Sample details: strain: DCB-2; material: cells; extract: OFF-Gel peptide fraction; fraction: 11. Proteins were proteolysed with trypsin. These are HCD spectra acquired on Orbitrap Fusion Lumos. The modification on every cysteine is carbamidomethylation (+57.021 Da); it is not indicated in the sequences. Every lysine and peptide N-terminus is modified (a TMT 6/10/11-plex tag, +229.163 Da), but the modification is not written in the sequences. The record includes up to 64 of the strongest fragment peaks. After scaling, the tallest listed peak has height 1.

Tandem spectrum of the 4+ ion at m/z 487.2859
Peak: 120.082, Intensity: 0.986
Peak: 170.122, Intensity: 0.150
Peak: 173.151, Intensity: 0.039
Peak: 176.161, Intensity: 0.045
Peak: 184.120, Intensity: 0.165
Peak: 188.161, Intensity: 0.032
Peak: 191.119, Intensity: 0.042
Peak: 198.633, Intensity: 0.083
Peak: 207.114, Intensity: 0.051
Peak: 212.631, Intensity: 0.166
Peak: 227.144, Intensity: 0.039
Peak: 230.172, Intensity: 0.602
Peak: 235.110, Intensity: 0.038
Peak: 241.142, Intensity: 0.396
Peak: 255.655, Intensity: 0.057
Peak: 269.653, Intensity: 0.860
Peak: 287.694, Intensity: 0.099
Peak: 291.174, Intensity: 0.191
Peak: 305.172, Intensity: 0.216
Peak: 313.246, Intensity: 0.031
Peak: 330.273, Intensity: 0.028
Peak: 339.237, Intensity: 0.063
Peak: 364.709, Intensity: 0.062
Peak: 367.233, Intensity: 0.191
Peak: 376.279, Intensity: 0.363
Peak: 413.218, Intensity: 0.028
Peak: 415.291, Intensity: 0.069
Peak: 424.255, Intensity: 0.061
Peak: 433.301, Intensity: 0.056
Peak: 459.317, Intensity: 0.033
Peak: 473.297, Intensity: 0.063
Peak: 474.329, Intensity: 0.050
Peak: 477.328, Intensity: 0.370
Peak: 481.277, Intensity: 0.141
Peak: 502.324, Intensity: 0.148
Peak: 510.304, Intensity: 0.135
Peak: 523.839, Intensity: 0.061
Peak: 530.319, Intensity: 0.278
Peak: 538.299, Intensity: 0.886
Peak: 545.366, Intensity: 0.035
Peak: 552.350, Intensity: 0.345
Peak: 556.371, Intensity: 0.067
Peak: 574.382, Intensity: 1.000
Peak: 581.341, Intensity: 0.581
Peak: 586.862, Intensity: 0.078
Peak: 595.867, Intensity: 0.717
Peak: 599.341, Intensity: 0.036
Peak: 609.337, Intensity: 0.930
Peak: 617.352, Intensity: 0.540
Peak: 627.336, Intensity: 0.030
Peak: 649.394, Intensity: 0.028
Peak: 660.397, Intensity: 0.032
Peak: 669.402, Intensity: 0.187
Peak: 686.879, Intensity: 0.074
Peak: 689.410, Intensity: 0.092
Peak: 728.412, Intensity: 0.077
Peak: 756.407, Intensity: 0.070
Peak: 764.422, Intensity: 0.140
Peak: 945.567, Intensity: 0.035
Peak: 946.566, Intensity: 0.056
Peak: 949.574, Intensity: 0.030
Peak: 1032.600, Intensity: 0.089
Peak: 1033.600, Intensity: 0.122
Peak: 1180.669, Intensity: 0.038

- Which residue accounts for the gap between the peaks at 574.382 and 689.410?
  The gap equals 115.028 and corresponds to aspartate (D), which has a residue mass of 115.027.

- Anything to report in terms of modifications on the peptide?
  No, nothing to report.

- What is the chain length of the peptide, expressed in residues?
  The peptide has 13 residues.

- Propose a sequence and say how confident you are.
  - HGGGAFSGKDPTK - 99%

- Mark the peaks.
  376.28 is y1, 477.33 is y2, 574.38 is y3, 287.69 is y3^2, 689.41 is y4, 523.84 is y5^2, 552.35 is y6^2, 595.87 is y7^2, 669.40 is y8^2, 367.23 is b1, 184.12 is b1^2, 424.26 is b2, 212.63 is b2^2, 481.28 is b3, 241.14 is b3^2, 538.30 is b4, 269.65 is b4^2, 609.34 is b5, 305.17 is b5^2, 756.41 is b6, 686.88 is b10^2, 459.32 is y2-H2O, 556.37 is y3-H2O, 586.86 is y7-H2O^2, 660.40 is y8-H2O^2, 413.22 is b7-H2O^2, 339.24 is a1, 510.30 is a4, 581.34 is a5, 728.41 is a6, 207.11 is int. FS-CO, 235.11 is int. FS, 415.29 is int. GK, 473.30 is int. KD, 502.32 is int. SGK, 530.32 is int. GKD, 617.35 is int. SGKD, 649.39 is int. FSGK, 120.08 is imm(F), 230.17 is whole tag

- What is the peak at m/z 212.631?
  m/z 212.631 corresponds to b2^2, i.e. the first 2 residues (HG), charge 2+.

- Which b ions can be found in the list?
  b1, b2, b3, b4, b5, b6 and b10.

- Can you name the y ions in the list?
  y1, y2, y3, y4, y5, y6, y7 and y8.